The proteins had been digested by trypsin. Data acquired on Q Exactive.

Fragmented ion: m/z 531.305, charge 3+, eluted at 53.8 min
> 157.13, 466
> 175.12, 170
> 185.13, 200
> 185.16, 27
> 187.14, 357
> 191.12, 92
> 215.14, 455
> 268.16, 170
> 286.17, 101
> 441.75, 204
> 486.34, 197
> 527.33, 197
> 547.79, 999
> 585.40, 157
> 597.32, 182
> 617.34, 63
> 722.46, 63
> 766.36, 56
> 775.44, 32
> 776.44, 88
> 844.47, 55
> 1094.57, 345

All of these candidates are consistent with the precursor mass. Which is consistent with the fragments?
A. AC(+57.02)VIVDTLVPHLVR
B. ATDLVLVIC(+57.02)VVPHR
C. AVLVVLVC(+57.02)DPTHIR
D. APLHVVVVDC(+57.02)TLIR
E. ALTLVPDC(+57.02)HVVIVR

Selected: E, ALTLVPDC(+57.02)HVVIVR. Match counts for b and y ions: 1 for A, 1 for B, 1 for C, 1 for D and 10 for E.

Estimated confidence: 0.99
Assignments: 547.79 = y9++, 157.13 = a2, 215.14 = LT internal, 187.14 = LT-CO internal, 1094.57 = y9, 441.75 = y7++, 185.13 = b2, 486.34 = y4, 597.32 = y10++, 268.16 = b3-H2O, 175.12 = y1, 585.40 = y5, 286.17 = b3, 722.46 = y6